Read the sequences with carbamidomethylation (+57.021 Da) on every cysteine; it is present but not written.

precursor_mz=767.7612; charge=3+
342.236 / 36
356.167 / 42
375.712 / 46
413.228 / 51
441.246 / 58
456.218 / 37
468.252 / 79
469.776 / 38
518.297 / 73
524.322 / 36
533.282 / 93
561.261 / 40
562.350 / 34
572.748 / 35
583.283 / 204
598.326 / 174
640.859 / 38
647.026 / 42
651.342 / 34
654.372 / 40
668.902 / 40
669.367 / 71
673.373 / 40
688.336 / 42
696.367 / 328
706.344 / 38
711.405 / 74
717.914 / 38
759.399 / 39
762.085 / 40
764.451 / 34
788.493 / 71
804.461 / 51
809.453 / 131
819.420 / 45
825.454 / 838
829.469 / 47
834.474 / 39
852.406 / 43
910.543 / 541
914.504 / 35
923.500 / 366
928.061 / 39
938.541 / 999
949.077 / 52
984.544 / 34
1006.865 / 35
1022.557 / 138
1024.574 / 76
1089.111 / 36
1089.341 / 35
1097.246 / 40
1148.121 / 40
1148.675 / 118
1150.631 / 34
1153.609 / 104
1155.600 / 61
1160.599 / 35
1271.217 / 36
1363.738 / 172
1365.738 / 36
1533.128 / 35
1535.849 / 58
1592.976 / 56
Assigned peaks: 375.712: b7-H2O++; 413.228: b8++; 468.252: y4; 469.776: b9++; 518.297: b10++; 583.283: y5; 598.326: b5; 673.373: y12-H2O++; 696.367: y6; 711.405: b6; 762.085: precursor-NH3+++; 809.453: y7; 825.454: b8; 910.543: a9; 923.500: y8; 938.541: b9; 1022.557: y9; 1148.675: b11; 1153.609: y10; 1363.738: y12
Best hit: RNIVDLGGLPIMVNILDSPHK
Estimated confidence: firm
Formula: C102H173N29O29S; Calculated mass: 2300.2675 Da; Intensity explained: 70%; Protein match: Outer dynein arm-docking complex subunit 2 (Odad2, B2RY50); Neutral mass: 2300.262 Da; Order not fixed by the main ion series: R1-D5, S18-K21

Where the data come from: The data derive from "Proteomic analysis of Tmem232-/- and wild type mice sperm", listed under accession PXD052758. This sample is of Mus musculus origin. Sample details: material: sperm from caudal epididymis; time: 8 weeks old; multiplexed genotypes: Tmem232 knockout and wild type. enzyme=trypsin. MS instrument: timsTOF Pro. These are deconvoluted peaks, so an ion of higher charge, the precursor included, can appear at its 1+ m/z.